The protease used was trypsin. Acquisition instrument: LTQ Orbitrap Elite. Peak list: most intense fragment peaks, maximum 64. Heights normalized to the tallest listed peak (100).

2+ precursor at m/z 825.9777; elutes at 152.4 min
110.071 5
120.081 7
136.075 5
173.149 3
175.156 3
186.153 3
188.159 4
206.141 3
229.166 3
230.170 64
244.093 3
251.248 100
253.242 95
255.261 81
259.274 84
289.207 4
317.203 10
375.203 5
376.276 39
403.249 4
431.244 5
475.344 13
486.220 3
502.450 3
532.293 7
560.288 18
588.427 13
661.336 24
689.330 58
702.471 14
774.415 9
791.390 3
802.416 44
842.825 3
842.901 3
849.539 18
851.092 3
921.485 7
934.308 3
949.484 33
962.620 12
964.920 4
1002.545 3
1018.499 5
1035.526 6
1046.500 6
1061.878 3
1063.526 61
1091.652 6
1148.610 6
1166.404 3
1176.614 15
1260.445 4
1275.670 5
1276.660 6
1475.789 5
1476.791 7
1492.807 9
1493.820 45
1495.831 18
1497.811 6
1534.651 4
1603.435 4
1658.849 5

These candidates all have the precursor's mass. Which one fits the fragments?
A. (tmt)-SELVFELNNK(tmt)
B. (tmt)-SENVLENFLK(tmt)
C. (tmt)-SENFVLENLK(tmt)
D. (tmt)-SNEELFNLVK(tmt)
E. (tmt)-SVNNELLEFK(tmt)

It is D, (tmt)-SNEELFNLVK(tmt). Number of matched b and y ions: 3 for A, 5 for B, 5 for C, 15 for D and 3 for E.

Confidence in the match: 0.99
Peak labels: 120.081 [immonium F]; 230.170 [cleaved tag]; 289.207 [a1]; 317.203 [b1]; 375.203 [internal LFN]; 376.276 [y1]; 403.249 [a2]; 431.244 [b2]; 475.344 [y2]; 486.220 [internal NEEL]; 532.293 [a3]; 560.288 [b3]; 588.427 [y3]; 661.336 [a4]; 689.330 [b4]; 702.471 [y4]; 774.415 [a5]; 802.416 [b5]; 849.539 [y5]; 921.485 [a6]; 949.484 [b6]; 962.620 [y6]; 1035.526 [a7]; 1046.500 [b7-NH3]; 1063.526 [b7]; 1148.610 [a8]; 1176.614 [b8]; 1275.670 [b9]